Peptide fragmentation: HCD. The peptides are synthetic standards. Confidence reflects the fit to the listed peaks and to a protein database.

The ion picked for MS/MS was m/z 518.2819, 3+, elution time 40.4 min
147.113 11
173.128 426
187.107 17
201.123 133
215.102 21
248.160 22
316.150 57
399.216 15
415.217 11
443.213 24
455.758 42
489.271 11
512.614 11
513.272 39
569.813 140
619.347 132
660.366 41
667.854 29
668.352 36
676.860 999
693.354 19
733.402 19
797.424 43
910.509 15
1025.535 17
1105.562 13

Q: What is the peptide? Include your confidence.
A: SLDVLDLHGNQITK, 0.99

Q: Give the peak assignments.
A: y12^2+ (676.860); a2 (173.128); y10^2+ (569.813); b2 (201.123); y11^2+ (619.347); b3 (316.150); y7 (797.424); y8^2+ (455.758); y6 (660.366); y9^2+ (513.272); y12-17^2+ (668.352); y12-18^2+ (667.854); int DVLD (443.213); y2 (248.160); int DV (215.102); y13^2+ (733.402); y9 (1025.535); int DV-28 (187.107); y7^2+ (399.216); y8 (910.509); y1 (147.113); b4 (415.217); y13^3+ (489.271)